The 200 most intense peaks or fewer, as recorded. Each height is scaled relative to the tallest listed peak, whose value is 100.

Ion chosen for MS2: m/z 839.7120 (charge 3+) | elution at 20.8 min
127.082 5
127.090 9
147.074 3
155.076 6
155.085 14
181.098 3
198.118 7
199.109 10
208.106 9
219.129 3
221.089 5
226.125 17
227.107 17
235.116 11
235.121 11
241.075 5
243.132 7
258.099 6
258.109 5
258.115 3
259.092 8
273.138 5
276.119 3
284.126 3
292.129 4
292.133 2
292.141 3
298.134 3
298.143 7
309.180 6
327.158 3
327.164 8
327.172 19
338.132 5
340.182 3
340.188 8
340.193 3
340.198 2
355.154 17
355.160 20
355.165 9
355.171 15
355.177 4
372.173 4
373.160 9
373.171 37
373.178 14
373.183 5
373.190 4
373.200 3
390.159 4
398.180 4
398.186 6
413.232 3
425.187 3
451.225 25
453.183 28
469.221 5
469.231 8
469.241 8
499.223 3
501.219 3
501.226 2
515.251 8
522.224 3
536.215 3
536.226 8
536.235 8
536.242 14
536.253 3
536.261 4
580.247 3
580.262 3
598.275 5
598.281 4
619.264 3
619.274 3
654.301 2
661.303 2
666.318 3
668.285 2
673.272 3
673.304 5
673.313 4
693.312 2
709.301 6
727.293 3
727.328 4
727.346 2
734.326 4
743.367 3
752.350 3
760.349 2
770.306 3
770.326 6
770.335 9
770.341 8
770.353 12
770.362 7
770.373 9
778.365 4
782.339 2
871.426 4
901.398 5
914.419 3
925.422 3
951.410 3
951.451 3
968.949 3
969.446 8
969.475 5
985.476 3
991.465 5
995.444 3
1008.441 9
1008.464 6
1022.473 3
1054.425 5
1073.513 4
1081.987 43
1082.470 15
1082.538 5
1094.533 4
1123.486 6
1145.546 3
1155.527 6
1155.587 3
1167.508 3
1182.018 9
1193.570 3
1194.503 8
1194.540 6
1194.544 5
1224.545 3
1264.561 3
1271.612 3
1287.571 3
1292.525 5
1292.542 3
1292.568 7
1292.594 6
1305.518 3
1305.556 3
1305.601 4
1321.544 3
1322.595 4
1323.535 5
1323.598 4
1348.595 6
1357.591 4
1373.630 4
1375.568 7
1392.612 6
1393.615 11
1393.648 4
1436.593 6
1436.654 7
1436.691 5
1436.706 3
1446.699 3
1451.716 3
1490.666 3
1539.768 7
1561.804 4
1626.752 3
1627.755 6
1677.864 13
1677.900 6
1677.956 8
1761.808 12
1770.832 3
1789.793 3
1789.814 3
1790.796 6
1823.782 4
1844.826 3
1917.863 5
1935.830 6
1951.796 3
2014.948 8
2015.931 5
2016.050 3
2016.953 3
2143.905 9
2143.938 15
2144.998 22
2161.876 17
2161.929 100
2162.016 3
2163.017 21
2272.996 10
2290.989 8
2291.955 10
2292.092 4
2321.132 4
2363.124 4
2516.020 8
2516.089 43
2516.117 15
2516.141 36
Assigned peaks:
147.07	y1
208.11	b3-H2O
258.11	y2-H2O
259.09	y2-NH3
276.12	y2
327.16	a4
355.16	b4
373.17	y3
536.24	y4
673.30	y5
752.35	y6-H2O
770.34	y6
968.95	y16++
1008.46	y8
1081.99	y18++
1123.49	y9
1182.02	y20++
1194.50	y10
1194.54	b11
1305.56	y11-H2O
1305.60	b12-H2O
1323.54	y11
1323.60	b12
1436.65	y12
1823.78	y15
1844.83	b17
2291.96	y19
Sequence: GPAEPELEEELEADHTPHYPEQ
Match confidence: firm, 99%
Mods: none; Formula: C109H157N27O42; Monoisotopic mass: 2516.0979 Da; Precursor mass error: +6.4 ppm; Intensity explained: 17%; Backbone bonds with an ion: 16 of 21; Organism: Homo sapiens; Precursor neutral mass: 2516.114 Da; Stretches of unproven order: G1-P2, P5-E6, H15-T16

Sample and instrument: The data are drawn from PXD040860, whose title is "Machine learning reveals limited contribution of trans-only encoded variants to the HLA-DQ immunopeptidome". organism=Homo sapiens. The sample: run type: fraction series; strain: IHW09023; material: HLA-homozygous B lymphoblastoid cells; medium: RPMI with 15% fetal bovine serum and sodium pyruvate; extract: HLA-DQ-bound peptides (SPVL3 antibody affinity eluate); fraction: RP-HPLC fraction 21. The peptides under study were measured in the absence of a protease digestion step. Instrument | TripleTOF 5600.